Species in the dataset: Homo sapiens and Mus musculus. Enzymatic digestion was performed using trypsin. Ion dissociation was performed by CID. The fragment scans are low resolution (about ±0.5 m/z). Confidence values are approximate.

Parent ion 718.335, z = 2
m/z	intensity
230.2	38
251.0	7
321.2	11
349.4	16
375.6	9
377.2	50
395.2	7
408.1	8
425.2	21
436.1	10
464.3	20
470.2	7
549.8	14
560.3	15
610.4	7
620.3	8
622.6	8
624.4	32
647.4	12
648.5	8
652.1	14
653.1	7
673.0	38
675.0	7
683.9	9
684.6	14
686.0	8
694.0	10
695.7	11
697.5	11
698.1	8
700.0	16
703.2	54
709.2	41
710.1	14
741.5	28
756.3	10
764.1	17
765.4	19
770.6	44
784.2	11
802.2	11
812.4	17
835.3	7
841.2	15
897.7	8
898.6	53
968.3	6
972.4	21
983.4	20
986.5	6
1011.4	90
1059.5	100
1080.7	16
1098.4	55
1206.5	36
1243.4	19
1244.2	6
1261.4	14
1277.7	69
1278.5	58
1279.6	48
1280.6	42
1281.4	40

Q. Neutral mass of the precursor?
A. That works out to 1434.655 Da: (m/z − 1.00728) × 2.

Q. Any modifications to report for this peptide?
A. Yes, the peptide carries a TMT 6/10/11-plex tag on the N-terminus, carbamidomethylation on C3 and carbamidomethylation on C4.

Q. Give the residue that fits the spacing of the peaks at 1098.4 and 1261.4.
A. The spacing comes out at 163.0. That corresponds to tyrosine (Y), residue mass 163.1.

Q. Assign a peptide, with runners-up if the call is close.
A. (tmt)-FSC(cam)C(cam)GGISYR
Conf.: 0.99

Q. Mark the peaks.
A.
ion	m/z
y2-NH3	321.2
a1	349.4
b1	377.2
y3-NH3	408.1
y3	425.2
b2	464.3
b3	624.4
parent-H2O^2+	709.2
a4	756.3
b4	784.2
y7	812.4
y8	972.4
b7	1011.4
y9	1059.5
b8	1098.4
b9	1261.4

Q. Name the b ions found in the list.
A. b1, b2, b3, b4, b7, b8 and b9.

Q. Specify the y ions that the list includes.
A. y3, y7, y8 and y9.